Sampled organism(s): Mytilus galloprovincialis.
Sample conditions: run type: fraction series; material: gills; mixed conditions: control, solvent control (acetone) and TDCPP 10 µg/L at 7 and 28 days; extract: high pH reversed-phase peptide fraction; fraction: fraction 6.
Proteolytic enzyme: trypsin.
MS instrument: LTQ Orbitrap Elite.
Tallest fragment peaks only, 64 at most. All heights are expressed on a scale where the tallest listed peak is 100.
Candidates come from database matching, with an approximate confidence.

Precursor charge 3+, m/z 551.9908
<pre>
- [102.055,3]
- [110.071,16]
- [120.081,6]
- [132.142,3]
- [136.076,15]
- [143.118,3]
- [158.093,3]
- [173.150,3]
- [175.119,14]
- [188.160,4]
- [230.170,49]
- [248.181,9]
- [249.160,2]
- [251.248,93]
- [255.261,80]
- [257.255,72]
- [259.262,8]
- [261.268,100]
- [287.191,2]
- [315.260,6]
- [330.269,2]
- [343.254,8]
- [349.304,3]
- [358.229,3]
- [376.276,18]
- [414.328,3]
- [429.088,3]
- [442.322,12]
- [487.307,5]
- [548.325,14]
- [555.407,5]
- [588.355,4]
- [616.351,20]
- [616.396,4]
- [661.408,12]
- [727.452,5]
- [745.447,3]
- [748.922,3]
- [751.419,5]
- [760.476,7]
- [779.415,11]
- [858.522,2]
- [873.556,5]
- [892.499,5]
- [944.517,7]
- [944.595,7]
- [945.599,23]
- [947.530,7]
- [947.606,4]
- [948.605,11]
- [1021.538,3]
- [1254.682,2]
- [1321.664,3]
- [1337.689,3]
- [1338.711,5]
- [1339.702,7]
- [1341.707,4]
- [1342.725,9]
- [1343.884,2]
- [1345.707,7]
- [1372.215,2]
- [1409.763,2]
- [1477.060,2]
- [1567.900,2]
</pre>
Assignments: 102.055 imm. E; 136.076 imm. Y; 158.093 y1-NH3; 175.119 y1; 230.170 cleaved tag; 287.191 b1; 487.307 b3; 588.355 a4; 616.351 b4; 616.396 y3-NH3; 745.447 y4-NH3; 751.419 a5; 779.415 b5; 858.522 y5-NH3; 892.499 b6; 1021.538 b7; 1254.682 y8
Peptide call: [+229.1629]-GLSEYLETK[+229.1629]R (probable)
PTMs: a TMT 6/10/11-plex tag on the N-terminus and a TMT 6/10/11-plex tag on K9
Precursor mass error: +0.2 ppm
Matched intensity: 20%
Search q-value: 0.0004
Residues whose order the peaks leave open: T8-K9